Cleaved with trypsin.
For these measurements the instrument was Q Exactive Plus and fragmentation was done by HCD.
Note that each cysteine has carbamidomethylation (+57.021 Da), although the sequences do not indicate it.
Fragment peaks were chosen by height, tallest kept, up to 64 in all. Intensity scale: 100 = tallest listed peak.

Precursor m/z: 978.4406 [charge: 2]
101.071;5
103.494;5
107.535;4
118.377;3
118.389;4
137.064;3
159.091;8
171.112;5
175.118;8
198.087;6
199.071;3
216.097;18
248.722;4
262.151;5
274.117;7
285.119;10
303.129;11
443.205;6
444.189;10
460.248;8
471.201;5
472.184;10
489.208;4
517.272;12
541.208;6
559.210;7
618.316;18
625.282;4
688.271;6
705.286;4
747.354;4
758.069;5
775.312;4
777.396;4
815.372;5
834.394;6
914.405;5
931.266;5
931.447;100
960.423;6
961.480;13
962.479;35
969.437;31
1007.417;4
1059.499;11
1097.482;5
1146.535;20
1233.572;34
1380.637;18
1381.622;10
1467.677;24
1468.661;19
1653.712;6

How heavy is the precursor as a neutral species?
1954.867 Da [(m/z − 1.00728) × 2].

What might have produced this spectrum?
QSSWSFSSQPSETGPTSR
Confidence: 0.99

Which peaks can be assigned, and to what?
a1	101.071
immonium W	159.091
y1	175.118
b2-H2O	198.087
b2-NH3	199.071
b2	216.097
y2	262.151
int. SW	274.117
b3-H2O	285.119
b3	303.129
y4	460.248
b4-H2O	471.201
b4-NH3	472.184
b4	489.208
y5	517.272
b5-NH3	559.210
y6	618.316
y7	747.354
y8	834.394
y17++	914.405
y9	931.447
parent-H2O++	969.437
b9-H2O	1007.417
y10	1059.499
y11	1146.535
y12	1233.572
y13	1380.637
y14	1467.677

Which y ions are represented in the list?
y1, y2, y4, y5, y6, y7, y8, y9, y10, y11, y12, y13, y14 and y17.

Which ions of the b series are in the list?
b2, b3 and b4.